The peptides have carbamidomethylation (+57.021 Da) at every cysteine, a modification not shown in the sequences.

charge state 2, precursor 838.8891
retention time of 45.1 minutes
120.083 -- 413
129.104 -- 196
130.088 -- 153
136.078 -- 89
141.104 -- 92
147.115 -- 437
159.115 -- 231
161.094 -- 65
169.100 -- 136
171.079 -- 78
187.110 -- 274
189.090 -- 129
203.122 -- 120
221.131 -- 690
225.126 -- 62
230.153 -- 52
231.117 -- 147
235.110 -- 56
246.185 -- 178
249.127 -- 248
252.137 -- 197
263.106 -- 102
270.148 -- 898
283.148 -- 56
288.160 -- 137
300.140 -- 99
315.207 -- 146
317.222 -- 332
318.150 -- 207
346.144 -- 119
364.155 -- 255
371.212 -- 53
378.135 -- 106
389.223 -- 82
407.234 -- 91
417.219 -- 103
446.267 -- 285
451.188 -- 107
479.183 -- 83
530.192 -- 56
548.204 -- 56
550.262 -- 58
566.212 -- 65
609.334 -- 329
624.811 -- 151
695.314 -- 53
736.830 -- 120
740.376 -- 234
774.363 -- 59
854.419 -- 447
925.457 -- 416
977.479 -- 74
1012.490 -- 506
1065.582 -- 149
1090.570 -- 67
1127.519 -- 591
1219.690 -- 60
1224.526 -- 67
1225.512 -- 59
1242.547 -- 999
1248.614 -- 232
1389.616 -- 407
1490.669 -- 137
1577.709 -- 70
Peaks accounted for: 120.083 is imm F; 129.104 is y1-H2O; 130.088 is y1-NH3; 136.078 is imm Y; 147.115 is y1; 159.115 is a2; 161.094 is int ST-CO; 169.100 is b2-H2O; 171.079 is int ST-H2O; 187.110 is b2; 189.090 is int ST; 221.131 is int TF-CO; 231.117 is int TF-H2O; 235.110 is int FD-CO; 246.185 is y2; 249.127 is int TF; 263.106 is int FD; 270.148 is b3-H2O; 288.160 is b3; 317.222 is y3; 346.144 is int TFD-H2O; 364.155 is int TFD; 378.135 is int FDD; 417.219 is b4-H2O; 446.267 is y4; 451.188 is int STFD; 479.183 is int TFDD; 550.262 is b5; 609.334 is y5; 695.314 is y12++; 736.830 is y13-H2O++; 740.376 is y6; 854.419 is y7; 925.457 is y8; 1012.490 is y9; 1127.519 is y10; 1224.526 is y11-H2O; 1225.512 is y11-NH3; 1242.547 is y11; 1389.616 is y12; 1490.669 is y13; 1577.709 is y14
Possible identities: {"VSTFDDSANMYEAVK": 0.99}
Modified residues: none | Formula: C72H109N17O27S | Monoisotopic mass: 1675.7400 Da | Precursor error: +14.1 ppm | Source protein: Amino acid ABC transporter substrate-binding protein/permease (RAK27_02840, A0AAW9K1D5) | Location: 168-182 | Species: Carnobacterium maltaromaticum | Residues the ladder does not order: none

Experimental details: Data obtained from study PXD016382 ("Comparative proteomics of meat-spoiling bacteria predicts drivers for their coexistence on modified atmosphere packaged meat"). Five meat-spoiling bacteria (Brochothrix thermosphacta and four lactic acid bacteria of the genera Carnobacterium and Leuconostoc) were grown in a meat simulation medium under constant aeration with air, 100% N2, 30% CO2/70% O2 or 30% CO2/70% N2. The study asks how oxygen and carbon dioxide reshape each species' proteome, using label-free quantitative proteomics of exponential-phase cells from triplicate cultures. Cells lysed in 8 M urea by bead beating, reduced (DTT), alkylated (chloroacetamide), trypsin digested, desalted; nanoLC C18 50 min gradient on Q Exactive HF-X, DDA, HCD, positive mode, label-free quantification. Experimental condition: material: bacterial cells; medium: meat simulation medium; time: exponential growth phase. Cleaved with trypsin. Spectra from Q Exactive HF-X, fragmentation method HCD.